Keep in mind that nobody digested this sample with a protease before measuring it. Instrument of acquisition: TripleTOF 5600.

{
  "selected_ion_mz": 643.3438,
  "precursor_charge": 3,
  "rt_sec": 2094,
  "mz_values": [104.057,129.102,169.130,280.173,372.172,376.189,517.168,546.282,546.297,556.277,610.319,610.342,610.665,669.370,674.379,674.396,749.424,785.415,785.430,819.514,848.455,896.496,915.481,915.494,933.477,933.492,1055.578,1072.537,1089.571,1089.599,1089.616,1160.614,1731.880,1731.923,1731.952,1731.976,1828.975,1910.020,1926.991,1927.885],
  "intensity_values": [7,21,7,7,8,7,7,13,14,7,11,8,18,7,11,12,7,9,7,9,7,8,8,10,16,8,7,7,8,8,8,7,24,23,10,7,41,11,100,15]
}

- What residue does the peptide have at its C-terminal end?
  Asparagine, N.

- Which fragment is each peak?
  y3 +KDN at 376.19; y5 +GL at 546.28; y6 +K at 674.38; y8 +MQ at 933.48; y10 +GV at 1089.57; y11 +A at 1160.61; y16 at 1731.88; y17 +P at 1828.98; y17+++ at 610.32; b9 at 896.50; y7-NH3 at 785.42; y8-H2O at 915.48; y10-NH3 at 1072.54; a2 at 169.13; LEE internal at 372.17

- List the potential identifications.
  VPSLEELAGVMQKGLKDN
How sure: confident, 99%